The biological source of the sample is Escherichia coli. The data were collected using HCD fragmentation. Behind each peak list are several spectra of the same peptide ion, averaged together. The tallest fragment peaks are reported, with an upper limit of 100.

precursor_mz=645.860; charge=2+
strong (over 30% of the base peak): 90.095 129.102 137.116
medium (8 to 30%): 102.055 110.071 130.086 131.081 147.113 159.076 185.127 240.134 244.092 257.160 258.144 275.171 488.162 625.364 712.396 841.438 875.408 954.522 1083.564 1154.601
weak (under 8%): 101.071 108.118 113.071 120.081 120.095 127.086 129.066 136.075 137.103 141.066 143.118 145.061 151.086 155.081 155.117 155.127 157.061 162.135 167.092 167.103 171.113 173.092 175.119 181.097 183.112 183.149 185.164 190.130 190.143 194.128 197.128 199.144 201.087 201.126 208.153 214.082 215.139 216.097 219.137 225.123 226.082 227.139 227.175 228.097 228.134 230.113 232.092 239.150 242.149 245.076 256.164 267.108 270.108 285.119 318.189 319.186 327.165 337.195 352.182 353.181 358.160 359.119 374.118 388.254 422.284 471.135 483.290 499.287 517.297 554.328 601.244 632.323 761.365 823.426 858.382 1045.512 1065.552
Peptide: K[Label:13C(6)15N(2)]AELESAALNAR[Label:13C(6)15N(4)] (prob. 0.99)
PTMs: a heavy SILAC label on K1 and a heavy SILAC label on R12; Chemical formula: C41[13C]12H93N11[15N]6O19; Matched intensity: 24%; Source protein: Phenylalanine--tRNA ligase alpha subunit (pheS, P08312); Protein's organism: Escherichia coli; Residues the ladder does not order: L9-N10
Ion assignments:
| m/z | ion |
|---|---|
| 102.06 | imm. E |
| 185.13 | y1 |
| 190.14 | b2-H2O |
| 208.15 | b2 |
| 230.11 | int. SAA |
| 256.16 | y2 |
| 319.19 | b3-H2O |
| 337.20 | b3 |
| 353.18 | y3-NH3 |
| 483.29 | y4 |
| 554.33 | y5 |
| 625.36 | y6 |
| 712.40 | y7 |
| 823.43 | y8-H2O |
| 841.44 | y8 |
| 954.52 | y9 |
| 1065.55 | y10-H2O |
| 1083.56 | y10 |
| 1154.60 | y11 |